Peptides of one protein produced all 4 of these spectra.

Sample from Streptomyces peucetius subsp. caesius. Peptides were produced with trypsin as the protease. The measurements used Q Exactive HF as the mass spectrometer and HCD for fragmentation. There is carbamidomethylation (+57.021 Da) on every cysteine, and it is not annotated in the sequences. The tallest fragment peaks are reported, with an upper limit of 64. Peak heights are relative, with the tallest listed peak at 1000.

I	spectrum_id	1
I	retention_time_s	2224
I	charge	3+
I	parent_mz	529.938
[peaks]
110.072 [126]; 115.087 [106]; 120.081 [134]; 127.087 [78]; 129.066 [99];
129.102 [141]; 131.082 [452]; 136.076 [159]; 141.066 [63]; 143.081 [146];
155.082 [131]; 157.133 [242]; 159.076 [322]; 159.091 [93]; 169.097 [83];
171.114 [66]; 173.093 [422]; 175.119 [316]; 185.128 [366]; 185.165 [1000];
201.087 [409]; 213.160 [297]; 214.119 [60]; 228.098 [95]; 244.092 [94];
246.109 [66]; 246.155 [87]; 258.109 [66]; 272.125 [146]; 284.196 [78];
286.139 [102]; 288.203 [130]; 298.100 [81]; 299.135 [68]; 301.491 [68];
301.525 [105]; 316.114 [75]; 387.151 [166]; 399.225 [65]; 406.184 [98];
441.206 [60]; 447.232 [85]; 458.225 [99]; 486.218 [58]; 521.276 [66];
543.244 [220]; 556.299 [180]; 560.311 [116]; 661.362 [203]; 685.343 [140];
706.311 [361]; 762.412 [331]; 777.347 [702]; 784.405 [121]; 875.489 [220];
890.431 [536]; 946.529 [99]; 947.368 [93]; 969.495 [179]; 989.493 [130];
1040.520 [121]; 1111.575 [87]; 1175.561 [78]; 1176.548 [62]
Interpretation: VIAEADVIAYHCAR
Match confidence: 0.99
Could also be: nothing close
Peaks accounted for: 185.165 a(2), 777.347 y(6), 890.431 y(7), 706.311 y(5), 175.119 y(1), 213.160 b(2), 543.244 y(4), 387.151 internal AEAD, 136.076 imm(Y), 272.125 y(4)^2, 989.493 y(8), 110.072 imm(H), 286.139 internal ADV, 406.184 y(3), 246.155 y(2), 298.100 internal EAD-18, 284.196 b(3), 1175.561 y(10), 316.114 internal EAD, 399.225 internal ADVI

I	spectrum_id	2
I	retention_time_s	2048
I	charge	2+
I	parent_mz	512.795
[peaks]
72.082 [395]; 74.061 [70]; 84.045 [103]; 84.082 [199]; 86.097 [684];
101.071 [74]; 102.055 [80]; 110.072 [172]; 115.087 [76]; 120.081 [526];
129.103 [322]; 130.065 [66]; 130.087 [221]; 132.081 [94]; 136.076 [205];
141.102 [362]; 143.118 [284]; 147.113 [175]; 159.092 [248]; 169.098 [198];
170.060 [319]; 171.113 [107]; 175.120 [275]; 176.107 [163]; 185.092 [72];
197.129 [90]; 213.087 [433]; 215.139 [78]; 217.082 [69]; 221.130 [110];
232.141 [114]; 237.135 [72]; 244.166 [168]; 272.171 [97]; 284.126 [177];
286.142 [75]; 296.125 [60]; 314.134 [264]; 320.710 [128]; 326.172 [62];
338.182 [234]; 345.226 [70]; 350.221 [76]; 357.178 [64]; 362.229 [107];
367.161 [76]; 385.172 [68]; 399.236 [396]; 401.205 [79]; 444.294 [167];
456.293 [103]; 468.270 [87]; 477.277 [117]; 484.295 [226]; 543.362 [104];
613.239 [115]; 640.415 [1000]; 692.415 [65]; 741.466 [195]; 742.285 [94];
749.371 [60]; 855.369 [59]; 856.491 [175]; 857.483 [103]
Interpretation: APDTPVVLGR
Match confidence: 0.99
Could also be: nothing close
Peaks accounted for: 640.415 y(6), 86.097 imm(L/I), 72.082 imm(V), 141.102 a(2), 175.120 y(1), 314.134 internal PDT, 169.098 b(2), 741.466 y(7), 284.126 b(3), 856.491 y(8), 444.294 y(4), 320.710 y(6)^2, 477.277 y(9)^2, 232.141 y(2), 362.229 y(7)-18^2, 543.362 y(5), 468.270 y(9)-18^2, 367.161 b(4)-18, 345.226 y(3), 74.061 imm(T), 385.172 b(4), 357.178 a(4), 296.125 internal PDT-18

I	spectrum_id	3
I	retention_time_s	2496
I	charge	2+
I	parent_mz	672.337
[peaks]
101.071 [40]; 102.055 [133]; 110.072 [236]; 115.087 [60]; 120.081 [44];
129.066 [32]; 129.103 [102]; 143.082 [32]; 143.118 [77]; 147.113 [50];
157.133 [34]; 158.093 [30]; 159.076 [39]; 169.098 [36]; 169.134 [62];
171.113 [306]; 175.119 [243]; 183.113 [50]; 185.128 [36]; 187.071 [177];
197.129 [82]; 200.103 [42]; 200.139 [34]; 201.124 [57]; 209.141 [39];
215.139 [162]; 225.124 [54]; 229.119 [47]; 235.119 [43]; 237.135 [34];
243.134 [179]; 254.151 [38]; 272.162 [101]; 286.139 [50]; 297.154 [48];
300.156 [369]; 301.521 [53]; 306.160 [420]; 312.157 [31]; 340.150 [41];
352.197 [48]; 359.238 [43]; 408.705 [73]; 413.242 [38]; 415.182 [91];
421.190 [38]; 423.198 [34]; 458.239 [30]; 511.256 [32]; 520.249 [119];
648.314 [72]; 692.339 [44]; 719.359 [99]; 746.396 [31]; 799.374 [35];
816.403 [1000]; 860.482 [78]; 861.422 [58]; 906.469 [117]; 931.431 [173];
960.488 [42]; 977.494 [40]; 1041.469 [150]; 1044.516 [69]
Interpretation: LGELDPAQVDMR
Match confidence: 0.99
Could also be: nothing close
Peaks accounted for: 816.403 y(7), 306.160 y(2), 300.156 b(3), 171.113 b(2), 175.119 y(1), 243.134 internal EL, 187.071 internal GE, 931.431 y(8), 215.139 internal EL-28, 102.055 imm(E), 272.162 a(3), 415.182 internal GELD, 143.118 a(2), 408.705 y(7)^2, 648.314 y(5), 1044.516 y(9), 201.124 internal LD-28, 225.124 internal EL-18, 297.154 internal PAQ, 229.119 internal LD, 200.103 internal AQ, 101.071 imm(Q), 159.076 internal GE-28, 421.190 y(3), 413.242 b(4), 169.098 internal PA, 799.374 y(7)-17, 158.093 y(1)-17

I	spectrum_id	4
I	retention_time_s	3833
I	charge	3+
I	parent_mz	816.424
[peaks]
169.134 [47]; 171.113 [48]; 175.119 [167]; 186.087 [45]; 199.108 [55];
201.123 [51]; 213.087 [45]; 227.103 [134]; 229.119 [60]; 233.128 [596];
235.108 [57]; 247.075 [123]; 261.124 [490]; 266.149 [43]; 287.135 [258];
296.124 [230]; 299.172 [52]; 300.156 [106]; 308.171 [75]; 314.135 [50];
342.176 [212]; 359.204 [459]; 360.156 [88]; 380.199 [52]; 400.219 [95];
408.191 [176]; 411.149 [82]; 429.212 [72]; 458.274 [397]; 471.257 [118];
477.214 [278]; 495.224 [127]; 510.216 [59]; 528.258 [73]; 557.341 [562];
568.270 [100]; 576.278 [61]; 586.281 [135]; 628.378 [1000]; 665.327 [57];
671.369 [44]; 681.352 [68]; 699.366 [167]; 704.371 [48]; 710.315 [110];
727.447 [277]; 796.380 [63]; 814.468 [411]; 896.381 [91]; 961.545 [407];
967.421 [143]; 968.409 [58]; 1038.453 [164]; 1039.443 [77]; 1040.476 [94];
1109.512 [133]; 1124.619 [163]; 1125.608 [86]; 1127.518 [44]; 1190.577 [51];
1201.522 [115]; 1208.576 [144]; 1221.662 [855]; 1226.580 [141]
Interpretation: TGQLADIDPESVPYFSVAVVPSR
Match confidence: 0.99
Could also be: nothing close
Peaks accounted for: 628.378 y(6), 1221.662 y(11), 233.128 internal PY-28, 557.341 y(5), 261.124 internal PY, 359.204 y(3), 814.468 y(8), 961.545 y(9), 458.274 y(4), 727.447 y(7), 287.135 b(3), 296.124 internal PES-18, 342.176 y(3)-17, 408.191 internal PYF, 175.119 y(1), 699.366 b(7), 1124.619 y(10), 1208.576 b(12)-18, 1226.580 b(12), 586.281 b(6), 227.103 internal PE, 1109.512 b(11)-18, 495.224 internal PYFS, 471.257 b(5), 300.156 internal LAD, 568.270 b(6)-18, 400.219 b(4), 1040.476 b(10), 681.352 b(7)-18, 796.380 b(8)-18, 229.119 internal DI, 665.327 internal PYFSVA, 235.108 internal FS, 199.108 internal PE-28, 299.172 internal GQL, 201.123 internal DI-28, 314.135 internal PES, 171.113 internal VA, 186.087 internal GQ, 213.087 internal DP, 671.369 a(7), 1127.518 b(11)

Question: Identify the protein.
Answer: Precorrin-2 C(20)-methyltransferase (OGH68_10415, A0ABY6I7B5).

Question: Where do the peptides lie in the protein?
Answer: VIAEADVIAYHCAR (29-42), TGQLADIDPESVPYFSVAVVPSR (219-241), APDTPVVLGR (434-443), LGELDPAQVDMR (457-468).

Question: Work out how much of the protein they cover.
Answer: Together they cover 59 out of 498 residues (12%).